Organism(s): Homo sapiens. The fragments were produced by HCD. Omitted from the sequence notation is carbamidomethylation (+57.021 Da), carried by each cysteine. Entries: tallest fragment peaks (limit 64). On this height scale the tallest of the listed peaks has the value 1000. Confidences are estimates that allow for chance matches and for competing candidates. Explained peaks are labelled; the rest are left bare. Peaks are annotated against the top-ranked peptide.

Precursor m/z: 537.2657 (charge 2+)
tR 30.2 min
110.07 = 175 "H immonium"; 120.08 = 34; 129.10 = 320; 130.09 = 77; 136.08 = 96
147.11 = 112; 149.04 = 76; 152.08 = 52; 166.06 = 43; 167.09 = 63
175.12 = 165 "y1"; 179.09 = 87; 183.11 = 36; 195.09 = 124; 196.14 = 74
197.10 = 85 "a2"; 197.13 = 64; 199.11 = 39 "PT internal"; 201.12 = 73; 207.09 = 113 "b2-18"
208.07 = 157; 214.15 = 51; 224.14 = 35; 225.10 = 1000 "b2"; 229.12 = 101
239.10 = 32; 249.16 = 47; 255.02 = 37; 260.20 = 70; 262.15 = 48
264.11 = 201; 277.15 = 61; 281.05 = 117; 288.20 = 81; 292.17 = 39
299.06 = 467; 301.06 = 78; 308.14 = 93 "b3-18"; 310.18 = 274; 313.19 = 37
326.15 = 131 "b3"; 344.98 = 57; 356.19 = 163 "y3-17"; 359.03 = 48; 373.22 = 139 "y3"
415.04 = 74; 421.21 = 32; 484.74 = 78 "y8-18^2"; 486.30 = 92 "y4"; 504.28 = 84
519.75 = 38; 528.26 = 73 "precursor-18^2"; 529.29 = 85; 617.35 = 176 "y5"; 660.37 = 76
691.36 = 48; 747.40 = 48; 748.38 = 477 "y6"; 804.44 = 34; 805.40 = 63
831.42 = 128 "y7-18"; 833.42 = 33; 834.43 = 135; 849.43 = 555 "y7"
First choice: SHTMMLPTR, very high, 99%
Matched intensity: 47%
Bonds covered: 6 of 8
Protein match: Transcriptional adapter 1 (TADA1, Q96BN2)
Precursor neutral mass: 1072.517 Da